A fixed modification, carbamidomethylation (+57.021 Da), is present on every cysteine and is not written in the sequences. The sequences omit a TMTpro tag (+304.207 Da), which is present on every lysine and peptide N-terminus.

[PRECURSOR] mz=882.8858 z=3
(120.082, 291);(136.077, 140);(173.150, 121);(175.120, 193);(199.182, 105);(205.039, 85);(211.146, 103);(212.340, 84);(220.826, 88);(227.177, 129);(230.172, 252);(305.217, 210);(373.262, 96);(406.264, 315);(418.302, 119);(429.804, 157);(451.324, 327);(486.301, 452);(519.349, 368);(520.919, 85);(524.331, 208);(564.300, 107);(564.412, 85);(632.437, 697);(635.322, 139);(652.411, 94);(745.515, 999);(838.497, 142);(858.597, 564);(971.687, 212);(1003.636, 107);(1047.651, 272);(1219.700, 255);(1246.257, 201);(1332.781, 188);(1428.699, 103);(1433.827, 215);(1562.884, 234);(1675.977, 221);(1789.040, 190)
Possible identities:
1. TILLLLLETLGDKEPTIR (prob. 99%)
Modifications: only the fixed ones; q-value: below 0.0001; Protein match: CLIP-associating protein 2 (Clasp2, Q8BRT1); Position in protein: 1094-1111; Species: Mus musculus; Neutral mass: 2645.636 Da
Matched peaks:
y1 +R 175.120
y4 +PTI 486.301
y6 +KE 1047.651
y6++ 524.331
y8 +GD 1219.700
y9 +L 1332.781
y10 +T 1433.827
y11 +E 1562.884
y12 +L 1675.977
y12++ 838.497
y13 +L 1789.040
b1 +T 406.264
b2 +I 519.349
b3 +L 632.437
b4 +L 745.515
b5 +L 858.597
b6 +L 971.687
int(IL-CO) 199.182
int(IL) 227.177
intact tag 305.217

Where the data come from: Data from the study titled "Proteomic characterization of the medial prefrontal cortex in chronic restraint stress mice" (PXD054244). The sample was taken from Mus musculus. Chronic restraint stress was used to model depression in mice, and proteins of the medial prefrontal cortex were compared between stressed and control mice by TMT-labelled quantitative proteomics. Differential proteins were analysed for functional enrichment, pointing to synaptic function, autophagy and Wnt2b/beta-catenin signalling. Enzymatic digestion was performed using trypsin. Recorded on Orbitrap Fusion Lumos.